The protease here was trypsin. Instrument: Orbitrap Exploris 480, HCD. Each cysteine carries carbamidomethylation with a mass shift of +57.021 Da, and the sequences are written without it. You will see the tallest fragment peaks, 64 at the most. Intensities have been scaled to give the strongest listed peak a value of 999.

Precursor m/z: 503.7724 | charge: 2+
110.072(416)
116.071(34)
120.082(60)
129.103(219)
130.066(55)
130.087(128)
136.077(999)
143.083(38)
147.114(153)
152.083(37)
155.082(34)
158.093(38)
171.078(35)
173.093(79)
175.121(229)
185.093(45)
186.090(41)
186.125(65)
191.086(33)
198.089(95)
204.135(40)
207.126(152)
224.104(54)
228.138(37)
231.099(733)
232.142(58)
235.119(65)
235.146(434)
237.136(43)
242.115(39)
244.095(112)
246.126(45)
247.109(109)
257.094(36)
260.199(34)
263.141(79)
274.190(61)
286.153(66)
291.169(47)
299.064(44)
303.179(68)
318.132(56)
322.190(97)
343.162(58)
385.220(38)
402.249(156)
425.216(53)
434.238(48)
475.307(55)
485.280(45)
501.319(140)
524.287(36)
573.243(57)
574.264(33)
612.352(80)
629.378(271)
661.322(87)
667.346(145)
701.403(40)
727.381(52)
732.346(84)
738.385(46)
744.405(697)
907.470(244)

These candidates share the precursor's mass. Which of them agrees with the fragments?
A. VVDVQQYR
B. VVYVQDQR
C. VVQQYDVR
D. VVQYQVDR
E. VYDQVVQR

VYDQVVQR, option E. Tally of matched b and y ions: 2 for A, 3 for B, 3 for C, 2 for D and 8 for E.

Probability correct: 99%
Identified fragments:
136.077 → imm. Y
158.093 → y1-NH3
175.121 → y1
228.138 → internal QV
235.146 → a2
244.095 → internal DQ
263.141 → b2
286.153 → y2-NH3
303.179 → y2
343.162 → internal DQV
385.220 → y3-NH3
402.249 → y3
501.319 → y4
612.352 → y5-NH3
629.378 → y5
727.381 → y6-NH3
744.405 → y6
907.470 → y7